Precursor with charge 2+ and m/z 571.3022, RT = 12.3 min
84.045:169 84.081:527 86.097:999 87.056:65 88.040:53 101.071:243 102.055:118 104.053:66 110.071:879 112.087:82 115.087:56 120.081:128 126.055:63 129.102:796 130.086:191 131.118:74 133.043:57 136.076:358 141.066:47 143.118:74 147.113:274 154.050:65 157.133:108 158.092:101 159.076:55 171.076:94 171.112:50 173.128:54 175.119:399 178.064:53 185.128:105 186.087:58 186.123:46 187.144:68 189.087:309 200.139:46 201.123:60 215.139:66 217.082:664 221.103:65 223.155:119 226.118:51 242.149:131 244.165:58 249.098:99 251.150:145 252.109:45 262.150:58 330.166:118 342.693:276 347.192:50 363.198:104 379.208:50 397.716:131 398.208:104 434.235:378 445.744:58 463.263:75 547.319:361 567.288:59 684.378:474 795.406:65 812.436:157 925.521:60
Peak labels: 175.119 [y1] | 262.150 [y2] | 363.198 [y3] | 434.235 [y4] | 547.319 [y5] | 684.378 [y6] | 342.693 [y6²⁺] | 812.436 [y7] | 925.521 [y8] | 463.263 [y8²⁺] | 217.082 [b2] | 330.166 [b3] | 158.092 [y1-NH3] | 795.406 [y7-NH3] | 397.716 [y7-H2O²⁺] | 398.208 [y7-NH3²⁺] | 189.087 [a2] | 157.133 [int(LA-CO)] | 185.128 [int(LA)] | 223.155 [int(HL-CO)] | 242.149 [int(LQ)] | 251.150 [int(HL)] | 379.208 [int(LQH)] | 84.045 [E-H2O immonium] | 86.097 [L/I immonium] | 101.071 [Q immonium] | 102.055 [E immonium] | 110.071 [H immonium] | 112.087 [R-NH3 immonium]
Rank 1: SELQHLATSR
Confidence: 0.99
Runners-up: none
Formula: C47H80N16O17
Theoretical neutral mass: 1140.5887 Da
Bond coverage: 8 of 9
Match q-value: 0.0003
Neutral mass: 1140.590 Da
Order not shown by the fragments: S1-E2

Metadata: Proteins were digested with trypsin. The instrument in this experiment was Q Exactive; ions were fragmented by HCD.